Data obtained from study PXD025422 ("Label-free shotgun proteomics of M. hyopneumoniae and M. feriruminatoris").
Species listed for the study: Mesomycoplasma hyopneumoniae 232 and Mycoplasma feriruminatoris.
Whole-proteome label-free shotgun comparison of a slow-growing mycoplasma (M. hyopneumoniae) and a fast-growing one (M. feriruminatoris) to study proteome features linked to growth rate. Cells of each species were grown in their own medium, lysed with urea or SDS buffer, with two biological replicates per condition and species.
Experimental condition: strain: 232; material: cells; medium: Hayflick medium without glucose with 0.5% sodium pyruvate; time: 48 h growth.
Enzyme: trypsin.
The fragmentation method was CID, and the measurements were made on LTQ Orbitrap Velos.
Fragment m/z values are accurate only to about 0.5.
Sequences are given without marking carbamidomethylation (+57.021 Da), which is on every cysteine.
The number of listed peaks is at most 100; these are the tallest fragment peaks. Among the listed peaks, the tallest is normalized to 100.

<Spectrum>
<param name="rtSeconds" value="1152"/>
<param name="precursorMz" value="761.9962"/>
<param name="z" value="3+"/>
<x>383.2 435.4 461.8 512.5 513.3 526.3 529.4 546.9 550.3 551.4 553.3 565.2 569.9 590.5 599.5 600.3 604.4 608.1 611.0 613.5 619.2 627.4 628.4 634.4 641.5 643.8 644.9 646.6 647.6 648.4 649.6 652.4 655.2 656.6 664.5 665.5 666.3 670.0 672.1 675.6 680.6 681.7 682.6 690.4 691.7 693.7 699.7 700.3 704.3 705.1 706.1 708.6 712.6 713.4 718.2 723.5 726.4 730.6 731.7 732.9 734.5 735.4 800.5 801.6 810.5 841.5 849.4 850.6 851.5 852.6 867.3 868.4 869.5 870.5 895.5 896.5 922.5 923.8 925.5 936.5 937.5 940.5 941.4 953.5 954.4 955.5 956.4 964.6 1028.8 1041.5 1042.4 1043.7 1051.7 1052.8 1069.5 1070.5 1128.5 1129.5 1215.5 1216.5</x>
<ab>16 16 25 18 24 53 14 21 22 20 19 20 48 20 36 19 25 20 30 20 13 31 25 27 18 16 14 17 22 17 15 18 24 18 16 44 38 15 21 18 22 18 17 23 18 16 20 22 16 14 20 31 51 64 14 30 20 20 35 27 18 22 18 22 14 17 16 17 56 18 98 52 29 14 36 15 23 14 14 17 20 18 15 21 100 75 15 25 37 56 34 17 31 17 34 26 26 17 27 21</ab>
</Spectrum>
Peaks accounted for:
550.3	y5
867.3	y8 +N(+0.98)SN(+0.98)
954.4	y9 +S
1041.5	y10 +S
1128.5	y11 +S
1215.5	y12 +S
708.6	y14^2 +AE
851.5	y17^2 +SAQ
964.6	y19^2 +PE
1028.8	y20^2 +K
940.5	b9
810.5	b16^2
925.5	b18^2 +N(+0.98)D
652.4	b6-H2O
922.5	b9-H2O
435.4	b8^2 or y4
1069.5	b21^2 or b10
868.4	y8 iso1
955.5	y9 iso1
1042.4	y10 iso1
1129.5	y11 iso1
1216.5	y12 iso1
Likeliest peptide: EVKPESAQAESSSSN(+0.98)SN(+0.98)DSNSK
Probability correct: 0.60
Could also be: EVKPESAQAESSSSNSN(+0.98)DSN(+0.98)SK (prob. 0.25); EVKPESAQAESSSSN(+0.98)SNDSN(+0.98)SK (prob. 0.15)
Taxon: Mesomycoplasma hyopneumoniae